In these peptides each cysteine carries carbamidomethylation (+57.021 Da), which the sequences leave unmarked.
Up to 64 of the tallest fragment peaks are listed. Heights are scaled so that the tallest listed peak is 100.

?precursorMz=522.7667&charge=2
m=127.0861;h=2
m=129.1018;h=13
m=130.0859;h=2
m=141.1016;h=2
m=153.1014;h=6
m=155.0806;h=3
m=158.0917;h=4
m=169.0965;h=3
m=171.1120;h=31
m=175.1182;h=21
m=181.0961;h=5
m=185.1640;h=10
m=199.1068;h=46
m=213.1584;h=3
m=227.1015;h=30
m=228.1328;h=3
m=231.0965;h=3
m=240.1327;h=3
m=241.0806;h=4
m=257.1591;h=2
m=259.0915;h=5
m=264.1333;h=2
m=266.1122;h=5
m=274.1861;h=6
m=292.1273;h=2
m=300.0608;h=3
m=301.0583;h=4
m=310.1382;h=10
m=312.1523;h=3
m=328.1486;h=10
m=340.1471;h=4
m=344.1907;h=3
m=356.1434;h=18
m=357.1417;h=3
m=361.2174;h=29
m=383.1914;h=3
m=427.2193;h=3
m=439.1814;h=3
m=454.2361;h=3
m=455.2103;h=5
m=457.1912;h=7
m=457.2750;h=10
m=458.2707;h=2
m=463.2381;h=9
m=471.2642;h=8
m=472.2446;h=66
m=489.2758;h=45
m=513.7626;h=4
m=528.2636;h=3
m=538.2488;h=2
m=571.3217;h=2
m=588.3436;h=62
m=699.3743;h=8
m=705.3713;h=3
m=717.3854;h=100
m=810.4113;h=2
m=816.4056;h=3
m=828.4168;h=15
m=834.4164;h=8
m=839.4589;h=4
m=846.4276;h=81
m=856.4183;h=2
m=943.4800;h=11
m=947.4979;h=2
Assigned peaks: 175.1182 y1; 274.1861 y2; 361.2174 y3; 489.2758 y4; 588.3436 y5; 717.3854 y6; 846.4276 y7; 943.4800 y8; 472.2446 y8 2+; 199.1068 b2; 328.1486 b3; 457.1912 b4; 158.0917 y1-NH3; 257.1591 y2-NH3; 344.1907 y3-NH3; 471.2642 y4-H2O; 571.3217 y5-NH3; 699.3743 y6-H2O; 828.4168 y7-H2O; 463.2381 y8-H2O 2+; 181.0961 b2-H2O; 310.1382 b3-H2O; 439.1814 b4-H2O; 538.2488 b5-H2O; 171.1120 a2; 513.7626 parent-H2O 2+; 227.1015 internal-PE; 228.1328 internal-VQ; 231.0965 internal-EE-CO; 241.0806 internal-EE-H2O; 259.0915 internal-EE; 356.1434 internal-PEE; 455.2103 internal-PEEV
Top hit: TPEEVQSVR [99%]
Elemental formula: C43H73N13O17; Monoisotopic mass: 1043.5247 Da; Mass error: -5.6 ppm; Cleavages seen: 8 of 8; From protein: Anamorsin (CIAPIN1, Q6FI81); Position in protein: 136-144; Taxon: Homo sapiens; Observed mass: 1043.519 Da; Order not shown by the fragments: none

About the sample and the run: The sample derives from Homo sapiens. Precursor fragmentation: HCD.